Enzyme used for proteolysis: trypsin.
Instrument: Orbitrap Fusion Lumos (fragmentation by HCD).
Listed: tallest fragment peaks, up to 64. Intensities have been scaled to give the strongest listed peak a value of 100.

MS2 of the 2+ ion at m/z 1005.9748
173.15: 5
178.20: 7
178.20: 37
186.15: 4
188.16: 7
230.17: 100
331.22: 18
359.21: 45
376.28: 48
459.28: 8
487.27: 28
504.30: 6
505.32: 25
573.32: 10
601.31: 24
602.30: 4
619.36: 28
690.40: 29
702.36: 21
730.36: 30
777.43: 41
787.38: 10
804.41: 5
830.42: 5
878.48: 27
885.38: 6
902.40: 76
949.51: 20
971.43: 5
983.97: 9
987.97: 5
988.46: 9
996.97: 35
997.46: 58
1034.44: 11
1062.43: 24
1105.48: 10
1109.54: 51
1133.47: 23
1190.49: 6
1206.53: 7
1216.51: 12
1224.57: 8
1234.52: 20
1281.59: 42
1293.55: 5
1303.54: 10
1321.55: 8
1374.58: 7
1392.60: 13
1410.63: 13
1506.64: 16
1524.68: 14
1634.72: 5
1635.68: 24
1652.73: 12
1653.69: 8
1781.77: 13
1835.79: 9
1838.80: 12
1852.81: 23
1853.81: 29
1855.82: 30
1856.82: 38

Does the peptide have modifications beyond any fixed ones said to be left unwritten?
Yes, the peptide carries a TMT 6/10/11-plex tag on the N-terminus, carbamidomethylation on C7 and a TMT 6/10/11-plex tag on K14.

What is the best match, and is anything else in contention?
(+229.16)-EQNEGDC(+57.02)ATSANEK(+229.16)
Certainty: 99%

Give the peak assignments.
376.28 (y1) | 505.32 (y2) | 619.36 (y3) | 690.40 (y4) | 777.43 (y5) | 878.48 (y6) | 949.51 (y7) | 1109.54 (y8) | 1224.57 (y9) | 1281.59 (y10) | 1410.63 (y11) | 1524.68 (y12) | 1652.73 (y13) | 359.21 (b1) | 487.27 (b2) | 601.31 (b3) | 730.36 (b4) | 787.38 (b5) | 902.40 (b6) | 1062.43 (b7) | 1133.47 (b8) | 1234.52 (b9) | 1321.55 (b10) | 1392.60 (b11) | 1506.64 (b12) | 1635.68 (b13) | 1634.72 (y13-H2O) | 885.38 (b6-NH3) | 1216.51 (b9-H2O) | 1303.54 (b10-H2O) | 1374.58 (b11-H2O) | 331.22 (a1) | 459.28 (a2) | 573.32 (a3) | 702.36 (a4) | 1034.44 (a7) | 1105.48 (a8) | 1293.55 (a10) | 996.97 (precursor-H2O++) | 997.46 (precursor-NH3++) | 230.17 (intact tag)

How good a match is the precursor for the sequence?
Theory gives m/z 1005.9756; the error is then -0.8 ppm.